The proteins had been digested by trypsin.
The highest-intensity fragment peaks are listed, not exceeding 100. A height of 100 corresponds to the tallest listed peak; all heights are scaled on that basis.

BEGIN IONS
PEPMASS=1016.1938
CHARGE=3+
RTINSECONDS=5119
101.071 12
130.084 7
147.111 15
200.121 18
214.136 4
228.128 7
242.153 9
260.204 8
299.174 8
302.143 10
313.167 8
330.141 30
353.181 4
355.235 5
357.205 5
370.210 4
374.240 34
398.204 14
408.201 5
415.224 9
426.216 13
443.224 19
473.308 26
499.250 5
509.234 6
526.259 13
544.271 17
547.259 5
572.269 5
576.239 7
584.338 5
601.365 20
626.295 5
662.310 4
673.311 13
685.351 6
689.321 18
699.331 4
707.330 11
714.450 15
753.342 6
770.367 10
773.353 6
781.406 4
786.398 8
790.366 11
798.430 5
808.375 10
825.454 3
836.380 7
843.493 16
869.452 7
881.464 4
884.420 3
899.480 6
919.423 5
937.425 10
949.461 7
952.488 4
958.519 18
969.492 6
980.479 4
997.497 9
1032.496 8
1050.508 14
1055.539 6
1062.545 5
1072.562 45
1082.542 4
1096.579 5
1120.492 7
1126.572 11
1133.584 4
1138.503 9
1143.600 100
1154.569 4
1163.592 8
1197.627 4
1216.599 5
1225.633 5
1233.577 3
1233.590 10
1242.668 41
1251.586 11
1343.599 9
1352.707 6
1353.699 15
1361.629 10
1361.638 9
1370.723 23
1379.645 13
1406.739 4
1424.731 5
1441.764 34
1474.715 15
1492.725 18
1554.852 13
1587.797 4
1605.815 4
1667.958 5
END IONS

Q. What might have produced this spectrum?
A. GSNALTYTSDQLQLLAQVANDELQVNIK, probability 0.99

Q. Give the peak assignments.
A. y1 +K (147.111); y3 +NI (374.240); y4 +V (473.308); y5 +Q (601.365); y6 +L (714.450); y7 +E (843.493); y8 +D (958.519); y9 +N (1072.562); y10 +A (1143.600); y11 +V (1242.668); y12 +Q (1370.723); y13 +A (1441.764); y14 +L (1554.852); b4 (330.141); b5 +L (443.224); b6 +T (544.271); b7 +Y (707.330); b8 +T (808.375); b11 +SDQ (1138.503); b12 +L (1251.586); b13 +Q (1379.645); b14 +L (1492.725); b15 +L (1605.815); y1-NH3 (130.084); y5-NH3 (584.338); y9-NH3 (1055.539); y10-NH3 (1126.572); y11-NH3 (1225.633); y12-H2O (1352.707); y12-NH3 (1353.699); y13-NH3 (1424.731); b6-H2O (526.259); b7-H2O (689.321); b8-H2O (790.366); b11-H2O (1120.492); b12-H2O (1233.577); b13-H2O (1361.638); b14-H2O (1474.715); b15-H2O (1587.797); a4 (302.143); int. LQL (355.235); int. QLQ (370.210); Q immonium (101.071)

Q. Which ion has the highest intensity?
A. The signal at m/z 1143.600 corresponds to y10, namely the last 10 residues (ANDELQVNIK), charge 1+.